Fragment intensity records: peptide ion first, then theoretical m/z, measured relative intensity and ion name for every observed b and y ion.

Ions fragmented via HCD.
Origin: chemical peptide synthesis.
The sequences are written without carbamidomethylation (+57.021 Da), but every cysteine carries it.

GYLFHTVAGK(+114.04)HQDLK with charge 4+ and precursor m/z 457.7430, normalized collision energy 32
-----
1210.654 <6> = y10
1109.606 <9> = y9
1010.538 <19> = y8
939.501 <13> = y7
882.479 <5> = y6
747.894 <7> = y12 2+
674.360 <37> = y11 2+
640.341 <25> = y5
618.303 <13> = b5
605.831 <34> = y10 2+
561.286 <4> = b14 3+
555.307 <14> = y9 2+
536.627 <8> = y13 3+
505.773 <25> = y8 2+
503.282 <13> = y4
498.932 <19> = y12 3+
470.254 <13> = y7 2+
449.909 <39> = y11 3+
441.743 <3> = y6 2+
375.224 <10> = y3
320.674 <3> = y5 2+
260.197 <100> = y2
221.092 <26> = b2
147.113 <50> = y1
-----

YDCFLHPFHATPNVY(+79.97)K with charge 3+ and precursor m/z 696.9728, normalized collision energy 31
-----
1253.571 <49> = y10
1156.519 <7> = y9
1080.461 <10> = b8
1009.450 <8> = y8
963.424 <42> = y15 2+
905.910 <43> = y14 2+
872.391 <30> = y7
836.340 <19> = b6
825.895 <31> = y13 2+
801.354 <31> = y6
752.361 <32> = y12 2+
700.307 <100> = y5
699.281 <6> = b5
695.819 <33> = y11 2+
695.306 <11> = b11 2+
644.782 <8> = b10 2+
627.289 <54> = y10 2+
609.263 <10> = b9 2+
578.763 <8> = y9 2+
505.229 <26> = y8 2+
489.211 <10> = y3
439.128 <36> = b3
390.142 <46> = y2
350.657 <7> = y5 2+
279.098 <27> = b2
147.113 <30> = y1
-----

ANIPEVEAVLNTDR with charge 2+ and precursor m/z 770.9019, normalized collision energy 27
-----
1242.632 <67> = y11
1145.580 <6> = y10
1016.537 <13> = y9
923.483 <2> = b9
917.469 <17> = y8
824.415 <1> = b8
788.426 <13> = y7
753.378 <2> = b7
717.389 <9> = y6
678.362 <14> = y12 2+
624.335 <3> = b6
621.820 <100> = y11 2+
618.321 <16> = y5
525.267 <1> = b5
505.237 <9> = y4
391.194 <2> = y3
299.171 <13> = b3
290.146 <1> = y2
186.087 <68> = b2
175.119 <4> = y1
-----

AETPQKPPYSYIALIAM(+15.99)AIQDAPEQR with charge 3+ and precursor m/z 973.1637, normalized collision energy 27
-----
1672.895 <10> = b15
1559.810 <12> = b14
1446.726 <6> = b13
1358.673 <8> = y12
1262.605 <6> = b11
1245.589 <21> = y11
1196.122 <6> = y21 2+
1174.552 <17> = y10
1159.590 <6> = b21 2+
1027.517 <17> = y9
981.506 <12> = b18 2+
956.480 <27> = y8
945.987 <12> = b17 2+
872.469 <19> = b16 2+
843.396 <44> = y7
836.951 <10> = b15 2+
780.409 <29> = b14 2+
723.867 <33> = b13 2+
715.337 <21> = y6
688.348 <17> = b12 2+
655.341 <10> = b6
631.806 <6> = b11 2+
600.310 <29> = y5
529.273 <100> = y4
358.172 <6> = y6 2+
303.178 <12> = y2
175.119 <17> = y1
-----